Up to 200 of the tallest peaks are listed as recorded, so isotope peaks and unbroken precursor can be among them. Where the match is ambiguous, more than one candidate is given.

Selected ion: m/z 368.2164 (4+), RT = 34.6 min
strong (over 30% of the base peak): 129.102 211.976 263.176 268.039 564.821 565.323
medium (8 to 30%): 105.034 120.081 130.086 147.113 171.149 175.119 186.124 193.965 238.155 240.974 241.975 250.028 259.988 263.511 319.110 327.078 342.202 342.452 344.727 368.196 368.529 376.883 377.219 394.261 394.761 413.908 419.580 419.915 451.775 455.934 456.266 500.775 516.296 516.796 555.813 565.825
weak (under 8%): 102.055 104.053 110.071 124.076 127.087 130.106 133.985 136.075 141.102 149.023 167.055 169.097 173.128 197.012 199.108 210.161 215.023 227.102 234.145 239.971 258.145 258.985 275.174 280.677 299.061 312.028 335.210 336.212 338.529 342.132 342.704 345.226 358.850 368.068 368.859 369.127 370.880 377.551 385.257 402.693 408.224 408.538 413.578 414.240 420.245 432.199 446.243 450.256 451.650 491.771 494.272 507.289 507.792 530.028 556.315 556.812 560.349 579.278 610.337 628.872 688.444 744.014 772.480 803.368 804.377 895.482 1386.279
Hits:
#1 NVKPEDVKRVASK 0.99
Modifications: none; Precursor mass error: +0.2 ppm; Intensity explained: 51%; Backbone bonds with an ion: 9 of 12; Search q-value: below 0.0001; Protein: Mitochondrial-processing peptidase subunit alpha (PMPCA, Q10713); Protein positions: 471-483; Observed mass: 1468.836 Da; Order not shown by the fragments: N1-V2, R9-A11
Peaks accounted for:
102.055 → E immonium
129.102 → y1-H2O
130.086 → y1-NH3
130.106 → y1-H2O iso1
147.113 → y1
186.124 → a2
234.145 → y2
258.145 → VAS internal
263.176 → y7+++
263.511 → y7+++ iso1
280.677 → y5++
336.212 → y6-NH3++
342.132 → PED internal
344.727 → y6++
345.226 → y6++ iso1
376.883 → y10+++
377.219 → y10+++ iso1
377.551 → y10+++ iso2
385.257 → y7-H2O++
394.261 → y7++
394.761 → y7++ iso1
419.580 → y11+++
419.915 → y11+++ iso1
451.775 → y8++
507.289 → y9-H2O++
507.792 → y9-H2O++ iso1
516.296 → y9++
516.796 → y9++ iso1
555.813 → y10-H2O++
556.315 → y10-H2O++ iso1
556.812 → y10-H2O++ iso2
560.349 → y5
564.821 → y10++
565.323 → y10++ iso1
565.825 → y10++ iso2
610.337 → b11-NH3++
628.872 → y11++
688.444 → y6

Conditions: The study covers Homo sapiens and Mus musculus. The digestion used trypsin. Data were collected on Q Exactive.